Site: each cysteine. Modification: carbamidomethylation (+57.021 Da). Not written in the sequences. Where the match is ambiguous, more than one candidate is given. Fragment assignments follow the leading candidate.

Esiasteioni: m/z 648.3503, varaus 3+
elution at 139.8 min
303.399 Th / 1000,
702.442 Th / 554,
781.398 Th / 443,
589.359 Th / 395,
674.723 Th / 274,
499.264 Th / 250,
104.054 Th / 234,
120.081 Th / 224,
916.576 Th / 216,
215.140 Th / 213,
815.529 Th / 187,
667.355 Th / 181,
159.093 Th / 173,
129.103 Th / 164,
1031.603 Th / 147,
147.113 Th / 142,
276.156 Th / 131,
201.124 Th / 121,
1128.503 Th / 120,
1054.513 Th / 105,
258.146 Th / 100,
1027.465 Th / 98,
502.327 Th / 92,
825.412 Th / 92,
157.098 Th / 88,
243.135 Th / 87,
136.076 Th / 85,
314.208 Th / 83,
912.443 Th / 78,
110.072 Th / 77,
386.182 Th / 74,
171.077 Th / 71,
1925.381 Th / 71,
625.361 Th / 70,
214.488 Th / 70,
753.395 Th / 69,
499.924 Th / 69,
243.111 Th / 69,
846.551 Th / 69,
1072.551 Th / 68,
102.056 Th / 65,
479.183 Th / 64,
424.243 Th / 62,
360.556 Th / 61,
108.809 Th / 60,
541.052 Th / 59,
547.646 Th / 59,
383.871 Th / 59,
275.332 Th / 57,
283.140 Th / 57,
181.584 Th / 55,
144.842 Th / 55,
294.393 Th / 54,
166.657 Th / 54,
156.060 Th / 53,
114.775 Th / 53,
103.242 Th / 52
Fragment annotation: y1 +K 147.113 | y2 +E 276.156 | y4 +LI 502.327 | y5 +S 589.359 | y6 +I 702.442 | y7 +L 815.529 | y8 +T 916.576 | y9 +D 1031.603 | b3 +DNR 386.182 | b4 +L 499.264 | b6 +PA 667.355 | b7 +N 781.398 | b8 +M 912.443 | b9 +D 1027.465 | y1-H2O 129.103 | y2-H2O 258.146 | internal IS 201.124 | internal TL 215.140 | internal IE 243.135 | internal PAN 283.140 | internal LIS 314.208 | immonium E 102.056 | immonium M 104.054
Interpretation: DNRLPANMDTLISLIEK
Chance of being right: 0.99
PTMs: none
Molecular formula: C83H143N23O28S
Calculated monoisotopic mass: 1942.0194 Da
Explained intensity: 52%
Observed mass: 1942.029 Da

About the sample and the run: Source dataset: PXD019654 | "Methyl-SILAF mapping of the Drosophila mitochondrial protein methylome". The sample originates from Drosophila melanogaster. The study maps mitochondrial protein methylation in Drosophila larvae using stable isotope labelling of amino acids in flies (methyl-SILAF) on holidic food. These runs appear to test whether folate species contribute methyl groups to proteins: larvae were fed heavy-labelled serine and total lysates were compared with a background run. The digesting enzyme was trypsin. Fragmentation | HCD.